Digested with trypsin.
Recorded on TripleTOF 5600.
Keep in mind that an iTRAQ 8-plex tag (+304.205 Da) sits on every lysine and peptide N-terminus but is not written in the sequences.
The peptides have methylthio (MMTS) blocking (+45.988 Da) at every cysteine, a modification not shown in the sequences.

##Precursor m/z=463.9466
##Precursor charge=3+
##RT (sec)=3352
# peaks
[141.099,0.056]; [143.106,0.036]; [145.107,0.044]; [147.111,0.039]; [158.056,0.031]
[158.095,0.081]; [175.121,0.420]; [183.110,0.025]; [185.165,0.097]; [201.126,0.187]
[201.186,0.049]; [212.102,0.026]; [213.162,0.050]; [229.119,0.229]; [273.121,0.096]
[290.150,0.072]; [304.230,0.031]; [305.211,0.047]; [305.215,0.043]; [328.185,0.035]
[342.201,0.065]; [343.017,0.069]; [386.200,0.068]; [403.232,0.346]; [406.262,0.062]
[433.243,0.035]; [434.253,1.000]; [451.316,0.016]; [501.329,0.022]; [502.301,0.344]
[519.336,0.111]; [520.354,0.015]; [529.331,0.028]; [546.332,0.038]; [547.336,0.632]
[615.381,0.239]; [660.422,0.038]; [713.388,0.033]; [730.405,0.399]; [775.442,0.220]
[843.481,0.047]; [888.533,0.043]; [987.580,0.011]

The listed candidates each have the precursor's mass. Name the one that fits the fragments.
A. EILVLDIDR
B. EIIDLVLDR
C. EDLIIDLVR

EIIDLVLDR, labeled B. Matched b and y fragment ions: 8 for A, 12 for B and 6 for C.

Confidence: 99%
What each peak is:
y1-NH3 158.095
y1 175.121
internal ID 229.119
y2-NH3 273.121
y2 290.150
whole tag 305.211
internal DLV 328.185
internal IID 342.201
y3-NH3 386.200
y3 403.232
a1 406.262
b1 434.253
y4 502.301
a2 519.336
b2-H2O 529.331
b2 547.336
y5 615.381
b3 660.422
y6-NH3 713.388
y6 730.405
b4 775.442
y7 843.481
b5 888.533